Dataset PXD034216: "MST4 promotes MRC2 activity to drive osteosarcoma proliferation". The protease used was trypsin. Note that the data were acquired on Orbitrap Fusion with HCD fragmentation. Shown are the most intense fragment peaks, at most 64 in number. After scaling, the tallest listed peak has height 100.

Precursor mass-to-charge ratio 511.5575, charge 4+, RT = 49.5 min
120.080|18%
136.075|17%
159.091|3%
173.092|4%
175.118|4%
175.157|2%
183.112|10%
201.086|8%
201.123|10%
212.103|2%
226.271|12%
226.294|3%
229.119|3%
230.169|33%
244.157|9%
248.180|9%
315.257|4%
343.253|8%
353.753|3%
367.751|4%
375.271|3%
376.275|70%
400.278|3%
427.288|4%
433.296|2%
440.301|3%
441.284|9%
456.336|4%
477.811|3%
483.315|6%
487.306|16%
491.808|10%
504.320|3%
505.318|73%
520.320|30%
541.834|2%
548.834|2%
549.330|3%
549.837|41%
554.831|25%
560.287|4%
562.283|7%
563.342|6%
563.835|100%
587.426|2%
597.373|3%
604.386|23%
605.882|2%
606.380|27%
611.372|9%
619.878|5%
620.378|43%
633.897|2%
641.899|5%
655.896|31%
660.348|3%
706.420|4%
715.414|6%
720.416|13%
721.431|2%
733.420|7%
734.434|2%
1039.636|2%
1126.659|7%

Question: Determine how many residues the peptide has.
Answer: It contains 12 residues.

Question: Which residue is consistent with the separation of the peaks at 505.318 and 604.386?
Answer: The gap comes to 99.068. The residue that fits is valine (V), residue mass 99.068.

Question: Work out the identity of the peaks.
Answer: y1 376.275, y2 505.318, y3 604.386, y4 733.420, b1 587.426, b2++ 367.751, b3++ 441.284, b4++ 491.808, b5 1039.636, b5++ 520.320, b6 1126.659, b6++ 563.835, b7++ 620.378, b8++ 655.896, b9++ 720.416, y2-H2O 487.306, y2-H2O++ 244.157, y4-H2O 715.414, b6-H2O++ 554.831, b7-H2O++ 611.372, AE-CO internal 173.092, SL-H2O internal 183.112, AE internal 201.086, SL internal 201.123, EV internal 229.119, immonium F 120.080, cleaved tag 230.169

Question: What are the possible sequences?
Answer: [TMT6plex]-K[TMT6plex]FFTGSLAEVEK[TMT6plex] (0.99)